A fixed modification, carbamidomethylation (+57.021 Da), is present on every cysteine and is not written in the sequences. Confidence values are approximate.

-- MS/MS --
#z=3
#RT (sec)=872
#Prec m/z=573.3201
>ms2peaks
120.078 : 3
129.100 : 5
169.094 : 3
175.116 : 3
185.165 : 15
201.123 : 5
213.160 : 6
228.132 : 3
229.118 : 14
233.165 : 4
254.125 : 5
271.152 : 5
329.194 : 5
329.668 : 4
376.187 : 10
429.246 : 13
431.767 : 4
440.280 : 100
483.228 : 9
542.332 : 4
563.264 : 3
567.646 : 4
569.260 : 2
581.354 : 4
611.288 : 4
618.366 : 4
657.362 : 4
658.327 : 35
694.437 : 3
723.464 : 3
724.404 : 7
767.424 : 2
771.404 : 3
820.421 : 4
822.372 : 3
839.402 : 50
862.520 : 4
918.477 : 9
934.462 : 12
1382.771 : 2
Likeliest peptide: NRPDQIDPAILRPGR (0.90)
Intensity explained: 62%; Protein match: Cell division control protein 48 (CDC48, P25694); Residues: 634-648; Protein's organism: Saccharomyces cerevisiae; Order not fixed by the main ion series: N1-R2, P3-D4, I6-D7, P8-R12, P13-G14
Assignments:
y8++ 440.280
b7 839.402
int. ID 229.118
b4 483.228
y13++ 724.404
int. ID-CO 201.123
b2 271.152
y3 329.194
b2-NH3 254.125
b5 611.288
p-NH3+++ 567.646
y11++ 618.366
y8-NH3++ 431.767
y5-NH3 581.354
y8-NH3 862.520
y6-NH3 694.437
y1 175.116
b7-NH3 822.372
int. PDQID 569.260

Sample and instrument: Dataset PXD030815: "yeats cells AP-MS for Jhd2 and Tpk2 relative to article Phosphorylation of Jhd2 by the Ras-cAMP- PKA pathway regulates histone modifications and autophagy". The sample was sourced from Saccharomyces cerevisiae. Sample conditions: material: affinity-purified protein complexes from cell lysate; medium: YPD rich medium; time: grown to OD600 1.0; extract: anti-FLAG or IgG bead affinity purification, on-bead trypsin digest. Protein digestion was performed with trypsin. Fragmentation by HCD; spectra measured on Q Exactive HF.